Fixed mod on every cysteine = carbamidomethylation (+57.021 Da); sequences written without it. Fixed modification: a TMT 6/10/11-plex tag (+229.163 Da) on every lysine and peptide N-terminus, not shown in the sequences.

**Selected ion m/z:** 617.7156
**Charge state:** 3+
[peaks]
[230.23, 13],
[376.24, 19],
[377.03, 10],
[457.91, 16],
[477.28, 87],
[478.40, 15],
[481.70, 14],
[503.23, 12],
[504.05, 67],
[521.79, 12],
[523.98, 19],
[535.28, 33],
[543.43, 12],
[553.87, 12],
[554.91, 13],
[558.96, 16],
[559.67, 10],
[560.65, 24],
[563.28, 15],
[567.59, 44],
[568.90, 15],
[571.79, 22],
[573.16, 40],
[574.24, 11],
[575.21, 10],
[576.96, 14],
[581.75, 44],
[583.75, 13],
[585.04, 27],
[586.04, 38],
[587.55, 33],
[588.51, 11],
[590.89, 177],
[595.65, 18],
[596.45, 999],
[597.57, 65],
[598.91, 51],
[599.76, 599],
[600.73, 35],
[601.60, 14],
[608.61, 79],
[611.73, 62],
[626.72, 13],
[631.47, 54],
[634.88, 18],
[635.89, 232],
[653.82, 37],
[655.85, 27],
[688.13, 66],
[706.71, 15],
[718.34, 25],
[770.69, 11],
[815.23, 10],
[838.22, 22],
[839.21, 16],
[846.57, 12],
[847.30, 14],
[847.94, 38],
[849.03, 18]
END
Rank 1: KAM[+15.9949]LSQQITK
Chance of being right: 99%
Competing matches: none found
PTMs: oxidation on M3
Calculated mass: 1850.1268 Da
Matched intensity: 10%
Cleavages seen: 4 of 9
Source protein: V-type proton ATPase subunit E (VMA4, P22203)
Position in protein: 68-77
Species: Saccharomyces cerevisiae
Ion assignments: y2 at 477.28 | y4 at 718.34 | b1 at 587.55 | b6^2 at 567.59 | b7^2 at 631.47 | b8^2 at 688.13 | y2 13C at 478.40 | b1 13C at 588.51

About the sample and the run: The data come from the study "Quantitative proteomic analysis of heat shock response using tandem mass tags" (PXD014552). organism=Saccharomyces cerevisiae. Sample conditions: run type: fraction series; method: TMT 2-plex, multinotch SPS-MS3, Orbitrap Fusion; fraction: super-fraction 8. Fragment m/z values are accurate only to about 0.5.